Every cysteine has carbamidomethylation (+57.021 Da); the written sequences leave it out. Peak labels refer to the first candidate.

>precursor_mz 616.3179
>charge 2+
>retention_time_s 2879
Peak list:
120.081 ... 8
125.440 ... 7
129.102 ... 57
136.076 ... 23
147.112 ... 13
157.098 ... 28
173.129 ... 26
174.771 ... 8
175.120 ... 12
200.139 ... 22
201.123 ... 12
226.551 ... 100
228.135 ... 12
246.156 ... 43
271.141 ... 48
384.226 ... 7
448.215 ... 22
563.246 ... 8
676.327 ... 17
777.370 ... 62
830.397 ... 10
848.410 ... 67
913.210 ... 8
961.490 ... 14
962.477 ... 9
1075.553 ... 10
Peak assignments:
175.120 y1+
246.156 y2+
448.215 y4+
563.246 y5+
676.327 y6+
777.370 y7+
848.410 y8+
961.490 y9+
1075.553 y10+
157.098 b2+
271.141 b3+
384.226 b4+
830.397 y8-H2O+
129.102 a2+
200.139 int(NL-CO)
228.135 int(NL)
Call: GVNLATLDSDAR (0.99)
Mods: none
Calculated mass: 1230.6204 Da
Precursor error: +0.7 ppm
Intensity explained: 67%
Bonds covered: 9 of 11
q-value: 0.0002
From protein: TauD/TfdA-like domain-containing protein (FOMPIDRAFT_1046262, S8FT35)
Neutral mass: 1230.621 Da
Residues the ladder does not order: G1-V2, S9-D10

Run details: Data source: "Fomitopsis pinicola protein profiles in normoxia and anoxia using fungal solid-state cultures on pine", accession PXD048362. The specimen is from Fomitopsis pinicola. Protein cleavage by trypsin. Data were collected on Orbitrap Exploris 480.